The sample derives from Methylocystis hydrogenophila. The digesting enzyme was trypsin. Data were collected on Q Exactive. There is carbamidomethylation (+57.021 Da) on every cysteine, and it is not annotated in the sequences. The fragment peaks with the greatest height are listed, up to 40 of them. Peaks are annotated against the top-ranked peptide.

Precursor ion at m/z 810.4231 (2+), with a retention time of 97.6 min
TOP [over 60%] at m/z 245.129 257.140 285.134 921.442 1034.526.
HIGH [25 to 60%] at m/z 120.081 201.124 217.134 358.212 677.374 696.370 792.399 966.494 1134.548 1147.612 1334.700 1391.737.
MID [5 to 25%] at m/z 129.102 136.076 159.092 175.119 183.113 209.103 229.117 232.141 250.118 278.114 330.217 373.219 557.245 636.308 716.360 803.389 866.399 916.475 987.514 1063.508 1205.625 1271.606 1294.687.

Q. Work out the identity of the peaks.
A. 175.119 = y1, 232.141 = y2, 677.374 = y6, 792.399 = y7, 921.442 = y8, 1034.526 = y9, 1147.612 = y10, 1294.687 = y11, 1391.737 = y12, 696.370 = y12^2+, 229.117 = b2, 201.124 = a2, 358.212 = internal PFI, 120.081 = imm(F)

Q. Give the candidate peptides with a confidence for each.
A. EVPFILEDGQFIGR (0.99)

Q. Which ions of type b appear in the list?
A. b2.

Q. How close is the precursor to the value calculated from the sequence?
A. The calculated m/z comes out at 810.4250, for an error of -2.4 ppm.

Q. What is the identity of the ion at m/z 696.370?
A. m/z 696.370 is due to y12^2+, that is, the last 12 residues (PFILEDGQFIGR), charge 2+.